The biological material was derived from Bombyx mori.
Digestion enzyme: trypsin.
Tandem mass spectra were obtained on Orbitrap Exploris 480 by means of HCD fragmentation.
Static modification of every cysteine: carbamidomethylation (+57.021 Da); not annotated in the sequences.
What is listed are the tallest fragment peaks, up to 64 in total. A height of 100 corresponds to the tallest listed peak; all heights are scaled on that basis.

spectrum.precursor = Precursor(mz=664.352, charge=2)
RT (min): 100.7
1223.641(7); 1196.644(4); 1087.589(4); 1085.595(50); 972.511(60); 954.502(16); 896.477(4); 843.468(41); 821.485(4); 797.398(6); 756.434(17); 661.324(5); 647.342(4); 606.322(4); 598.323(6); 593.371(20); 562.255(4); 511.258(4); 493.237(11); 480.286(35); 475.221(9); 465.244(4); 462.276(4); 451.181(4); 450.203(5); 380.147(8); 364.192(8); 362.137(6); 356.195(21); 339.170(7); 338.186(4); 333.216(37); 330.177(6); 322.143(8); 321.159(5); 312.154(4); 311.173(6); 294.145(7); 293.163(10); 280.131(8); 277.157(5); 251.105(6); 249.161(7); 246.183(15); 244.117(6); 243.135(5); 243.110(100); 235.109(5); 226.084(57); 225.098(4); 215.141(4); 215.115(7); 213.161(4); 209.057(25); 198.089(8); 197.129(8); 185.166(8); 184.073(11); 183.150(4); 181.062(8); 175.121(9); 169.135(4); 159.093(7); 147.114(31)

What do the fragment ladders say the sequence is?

For precursor m/z 664.352 and charge 2+: neutral mass 1326.689 Da.

The y ions, taken from the C-terminus, build up from water plus a proton (19.018):
y1 147.114: +128.096 = K
y2 246.183: +99.069 = V
y3 333.216: +87.033 = S
y4 480.286: +147.070 = F
y5 593.371: +113.085 = L/I
y6 756.434: +163.063 = Y
y7 843.468: +87.034 = S
y8 972.511: +129.043 = E
y9 1085.595: +113.084 = L/I
What remains between the final y ion and the whole peptide (MH+)? 242.10 = perhaps N + Q (order unknown)

The b-ion series, read from the N-terminus, with a start of 1.007 (one proton):
b2 243.110: +242.103 = perhaps N + Q (order unknown)
b3 356.195: +113.085 = L/I

So far the sequence reads (242.103 Da)LESYLFSVK, with masses in place of the unread parts. I and L are not distinguished.

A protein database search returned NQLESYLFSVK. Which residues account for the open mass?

242.103 Da is NQ, whose residues add up to 242.102.
Its calculated mass is 1326.682 Da, and the precursor gives 1326.689.

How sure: almost certain, 99%
Peak assignments: 147.114 (y1) | 215.115 (a2) | 215.141 (internal LE-CO) | 225.098 (b2-H2O) | 226.084 (b2-NH3) | 235.109 (internal FS) | 243.110 (b2) | 243.135 (internal LE) | 246.183 (y2) | 249.161 (internal YL-CO) | 251.105 (internal SY) | 277.157 (internal YL) | 333.216 (y3) | 338.186 (b3-H2O) | 339.170 (b3-NH3) | 356.195 (b3) | 362.137 (internal ESY-H2O) | 364.192 (internal SYL) | 380.147 (internal ESY) | 462.276 (y4-H2O) | 480.286 (y4) | 511.258 (internal SYLF) | 593.371 (y5) | 598.323 (y10-H2O^2) | 756.434 (y6) | 843.468 (y7) | 954.502 (y8-H2O) | 972.511 (y8) | 1085.595 (y9)